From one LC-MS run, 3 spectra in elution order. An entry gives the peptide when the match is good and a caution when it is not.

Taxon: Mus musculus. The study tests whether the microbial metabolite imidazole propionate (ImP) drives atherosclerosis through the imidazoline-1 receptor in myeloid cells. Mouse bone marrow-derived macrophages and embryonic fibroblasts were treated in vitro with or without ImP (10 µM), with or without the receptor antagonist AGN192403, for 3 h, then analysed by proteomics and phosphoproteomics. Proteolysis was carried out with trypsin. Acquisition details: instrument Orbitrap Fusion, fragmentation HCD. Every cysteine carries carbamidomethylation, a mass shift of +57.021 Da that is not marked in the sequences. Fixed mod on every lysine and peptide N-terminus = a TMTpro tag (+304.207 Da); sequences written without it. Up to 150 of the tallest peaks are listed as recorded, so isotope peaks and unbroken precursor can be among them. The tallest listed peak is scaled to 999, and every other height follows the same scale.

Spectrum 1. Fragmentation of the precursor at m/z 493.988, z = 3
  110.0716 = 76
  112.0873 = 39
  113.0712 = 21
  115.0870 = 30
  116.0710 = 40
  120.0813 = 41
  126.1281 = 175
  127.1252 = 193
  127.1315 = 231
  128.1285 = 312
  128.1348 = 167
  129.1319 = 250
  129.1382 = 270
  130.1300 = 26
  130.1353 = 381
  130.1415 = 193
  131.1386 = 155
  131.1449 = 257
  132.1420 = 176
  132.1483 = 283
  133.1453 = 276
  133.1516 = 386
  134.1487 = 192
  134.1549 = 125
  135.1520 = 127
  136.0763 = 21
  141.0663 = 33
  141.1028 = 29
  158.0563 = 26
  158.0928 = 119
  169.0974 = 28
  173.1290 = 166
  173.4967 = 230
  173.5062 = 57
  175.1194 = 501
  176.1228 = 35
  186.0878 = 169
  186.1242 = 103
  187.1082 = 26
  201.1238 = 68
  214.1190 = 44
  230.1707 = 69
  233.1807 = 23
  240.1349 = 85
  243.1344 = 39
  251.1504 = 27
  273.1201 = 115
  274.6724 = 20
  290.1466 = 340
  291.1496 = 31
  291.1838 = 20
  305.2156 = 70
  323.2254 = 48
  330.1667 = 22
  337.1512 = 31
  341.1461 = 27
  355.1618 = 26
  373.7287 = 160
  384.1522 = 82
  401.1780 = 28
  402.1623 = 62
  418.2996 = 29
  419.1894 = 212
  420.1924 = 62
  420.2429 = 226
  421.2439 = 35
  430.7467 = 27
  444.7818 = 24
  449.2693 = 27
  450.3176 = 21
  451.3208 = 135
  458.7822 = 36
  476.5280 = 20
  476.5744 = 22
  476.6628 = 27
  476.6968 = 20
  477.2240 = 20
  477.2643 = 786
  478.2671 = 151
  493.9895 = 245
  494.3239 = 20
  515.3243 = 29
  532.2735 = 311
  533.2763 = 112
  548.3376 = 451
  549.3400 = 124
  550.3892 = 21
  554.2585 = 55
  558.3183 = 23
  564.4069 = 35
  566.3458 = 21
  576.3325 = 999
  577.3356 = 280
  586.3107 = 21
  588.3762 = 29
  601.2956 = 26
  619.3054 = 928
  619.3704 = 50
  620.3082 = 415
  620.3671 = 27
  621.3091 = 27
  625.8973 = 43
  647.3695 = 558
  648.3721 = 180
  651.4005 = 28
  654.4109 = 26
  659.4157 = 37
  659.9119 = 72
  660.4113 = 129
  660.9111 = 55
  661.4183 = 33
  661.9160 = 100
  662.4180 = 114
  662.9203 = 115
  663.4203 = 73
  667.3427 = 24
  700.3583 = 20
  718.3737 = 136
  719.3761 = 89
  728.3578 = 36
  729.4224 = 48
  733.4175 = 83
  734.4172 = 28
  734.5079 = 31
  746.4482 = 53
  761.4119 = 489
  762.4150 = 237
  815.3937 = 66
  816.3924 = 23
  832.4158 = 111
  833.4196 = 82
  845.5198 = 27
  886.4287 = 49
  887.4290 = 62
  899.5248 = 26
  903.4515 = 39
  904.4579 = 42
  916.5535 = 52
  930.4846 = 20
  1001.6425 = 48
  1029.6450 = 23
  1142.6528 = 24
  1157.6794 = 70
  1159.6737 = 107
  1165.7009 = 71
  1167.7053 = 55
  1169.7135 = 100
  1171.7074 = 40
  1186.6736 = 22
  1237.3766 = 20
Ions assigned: no ion series assigned
Possible peptides: no peptide assigned

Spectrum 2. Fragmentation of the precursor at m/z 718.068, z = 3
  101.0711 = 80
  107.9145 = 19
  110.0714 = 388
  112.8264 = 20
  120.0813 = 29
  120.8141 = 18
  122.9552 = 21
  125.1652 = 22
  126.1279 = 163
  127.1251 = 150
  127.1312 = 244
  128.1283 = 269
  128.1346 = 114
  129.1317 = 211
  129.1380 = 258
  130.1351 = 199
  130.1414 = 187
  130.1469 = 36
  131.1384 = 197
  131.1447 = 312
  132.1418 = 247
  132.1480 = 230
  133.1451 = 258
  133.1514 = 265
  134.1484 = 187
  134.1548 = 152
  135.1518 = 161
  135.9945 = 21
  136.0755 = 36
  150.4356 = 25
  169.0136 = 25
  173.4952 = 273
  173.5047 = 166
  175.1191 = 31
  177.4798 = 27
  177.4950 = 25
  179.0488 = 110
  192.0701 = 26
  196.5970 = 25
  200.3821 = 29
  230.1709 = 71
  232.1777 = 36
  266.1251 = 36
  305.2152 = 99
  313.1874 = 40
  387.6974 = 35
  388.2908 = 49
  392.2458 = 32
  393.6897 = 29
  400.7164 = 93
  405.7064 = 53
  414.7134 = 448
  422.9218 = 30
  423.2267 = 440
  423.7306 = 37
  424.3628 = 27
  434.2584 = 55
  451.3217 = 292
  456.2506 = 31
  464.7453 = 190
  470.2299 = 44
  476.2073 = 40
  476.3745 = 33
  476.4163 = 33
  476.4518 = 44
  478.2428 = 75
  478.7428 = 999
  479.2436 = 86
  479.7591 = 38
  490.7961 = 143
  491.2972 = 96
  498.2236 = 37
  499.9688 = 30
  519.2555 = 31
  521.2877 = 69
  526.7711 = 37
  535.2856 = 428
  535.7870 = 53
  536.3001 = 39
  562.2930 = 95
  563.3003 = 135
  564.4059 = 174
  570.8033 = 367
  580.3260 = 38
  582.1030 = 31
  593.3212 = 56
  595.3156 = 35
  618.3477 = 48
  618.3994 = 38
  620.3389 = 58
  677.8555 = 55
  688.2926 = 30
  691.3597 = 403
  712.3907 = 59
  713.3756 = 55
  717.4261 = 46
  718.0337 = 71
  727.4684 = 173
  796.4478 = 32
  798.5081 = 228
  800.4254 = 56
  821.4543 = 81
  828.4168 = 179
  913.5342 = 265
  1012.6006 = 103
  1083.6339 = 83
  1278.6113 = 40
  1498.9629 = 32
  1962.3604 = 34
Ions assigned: 451.3217 y(1) +K, 564.4059 y(2) +L, 727.4684 y(3) +Y, 798.5081 y(4) +A, 913.5342 y(5) +N(deam), 1012.6006 y(6) +V, 1083.6339 y(7) +A, 434.2584 b(1) +E, 563.3003 b(2) +E, 691.3597 b(3) +Q, 828.4168 b(4) +H, 414.7134 b(4)^2, 478.7428 b(5)^2 +Q, 535.2856 b(6)^2 +L, 570.8033 b(7)^2 +A, 620.3389 b(8)^2 +V, 677.8555 b(9)^2 +N(deam), 713.3756 b(10)^2 +A, 405.7064 b(4)-H2O^2, 470.2299 b(5)-NH3^2, 526.7711 b(6)-NH3^2, 562.2930 b(7)-NH3^2, 800.4254 a(4), 712.3907 parent-NH3^3, 266.1251 int QH, 313.1874 int QLA, 101.0711 immonium Q, 110.0714 immonium H, 136.0755 immonium Y, 305.2152 cleaved tag, 126.1279 reporter, 127.1251 reporter, 127.1312 reporter, 128.1283 reporter, 128.1346 reporter, 129.1317 reporter, 129.1380 reporter, 130.1351 reporter, 130.1414 reporter, 130.1469 reporter, 131.1384 reporter, 131.1447 reporter, 132.1418 reporter, 132.1480 reporter, 133.1451 reporter, 133.1514 reporter, 134.1484 reporter, 134.1548 reporter, 135.1518 reporter, 479.2436 b(5)^2+i, 535.7870 b(6)^2+i
Possible peptides:
* EEQHQLAVN(deam)AYLK (confidence 99%)
Bond coverage: 12 of 12

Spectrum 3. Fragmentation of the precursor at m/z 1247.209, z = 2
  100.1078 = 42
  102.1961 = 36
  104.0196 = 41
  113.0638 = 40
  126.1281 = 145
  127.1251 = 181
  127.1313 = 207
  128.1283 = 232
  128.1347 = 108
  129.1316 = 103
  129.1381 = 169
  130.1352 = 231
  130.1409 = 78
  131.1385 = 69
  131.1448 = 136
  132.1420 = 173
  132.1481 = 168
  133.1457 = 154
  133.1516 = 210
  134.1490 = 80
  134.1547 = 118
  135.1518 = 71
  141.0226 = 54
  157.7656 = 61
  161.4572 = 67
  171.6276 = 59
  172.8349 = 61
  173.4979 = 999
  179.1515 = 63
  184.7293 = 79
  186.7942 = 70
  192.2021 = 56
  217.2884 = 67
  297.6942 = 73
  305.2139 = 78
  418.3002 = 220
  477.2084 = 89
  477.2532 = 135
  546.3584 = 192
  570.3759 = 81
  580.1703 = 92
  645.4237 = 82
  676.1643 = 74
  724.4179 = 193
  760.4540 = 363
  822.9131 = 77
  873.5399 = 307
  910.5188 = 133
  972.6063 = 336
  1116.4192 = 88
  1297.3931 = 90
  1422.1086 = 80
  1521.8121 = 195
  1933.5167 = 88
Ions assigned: 724.4179 y(4), 910.5188 y(6) +SV, 1521.8121 y(12), 418.3002 b(1) +L, 546.3584 b(2) +Q, 645.4237 b(3) +V, 760.4540 b(4) +D, 873.5399 b(5) +I, 972.6063 b(6) +V, 305.2139 cleaved tag, 126.1281 reporter, 127.1251 reporter, 127.1313 reporter, 128.1283 reporter, 128.1347 reporter, 129.1316 reporter, 129.1381 reporter, 130.1352 reporter, 130.1409 reporter, 131.1385 reporter, 131.1448 reporter, 132.1420 reporter, 132.1481 reporter, 133.1457 reporter, 133.1516 reporter, 134.1490 reporter, 134.1547 reporter, 135.1518 reporter
Possible peptides:
* LQVDIVPSQGEISVGESK (confidence 90%)
Bond coverage: 8 of 17